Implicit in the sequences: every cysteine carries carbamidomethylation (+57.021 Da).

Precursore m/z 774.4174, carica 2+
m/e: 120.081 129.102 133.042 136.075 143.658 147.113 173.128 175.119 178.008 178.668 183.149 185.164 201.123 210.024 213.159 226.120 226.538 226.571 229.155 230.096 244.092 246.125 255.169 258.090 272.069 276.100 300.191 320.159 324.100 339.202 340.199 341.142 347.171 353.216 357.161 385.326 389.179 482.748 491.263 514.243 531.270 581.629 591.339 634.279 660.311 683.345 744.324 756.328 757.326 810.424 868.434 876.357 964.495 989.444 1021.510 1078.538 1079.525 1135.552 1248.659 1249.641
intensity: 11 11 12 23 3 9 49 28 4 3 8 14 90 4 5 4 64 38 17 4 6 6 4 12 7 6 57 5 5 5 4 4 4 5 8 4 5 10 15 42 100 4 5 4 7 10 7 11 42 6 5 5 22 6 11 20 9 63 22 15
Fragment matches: 129.102 (y1-H2O+), 133.042 (immonium C(cam)), 136.075 (immonium Y), 147.113 (y1+), 173.128 (a2+), 185.164 (int VI-CO), 201.123 (b2+), 213.159 (int VI), 300.191 (b3+), 320.159 (int GYV), 482.748 (y9++), 491.263 (y4+), 810.424 (y7+), 964.495 (y9+), 1021.510 (y10+), 1078.538 (y11+), 1135.552 (y12+), 1248.659 (y13+)
Ranked matches:
  TVVIGGGPGGYVCAIK 99%
Modified residues: only the fixed ones
Molecular formula: C69H114N18O20S
Calculated monoisotopic mass: 1546.8177 Da
Precursor mass error: +1.6 ppm
Bond coverage: 9 of 15
Protein: Dihydrolipoyl dehydrogenase (lpdA, A0ABX5QR84)
Organism: Fervidobacterium changbaicum
Observed mass: 1546.820 Da
Residues whose order the peaks leave open: T1-V2, P8-G9, G10-V12, C13-I15

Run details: Sample species: Fervidobacterium changbaicum. Sample conditions: strain: CBS-1; genome: CP026721. Protein cleavage by trypsin. The instrument in this experiment was Orbitrap Exploris 480.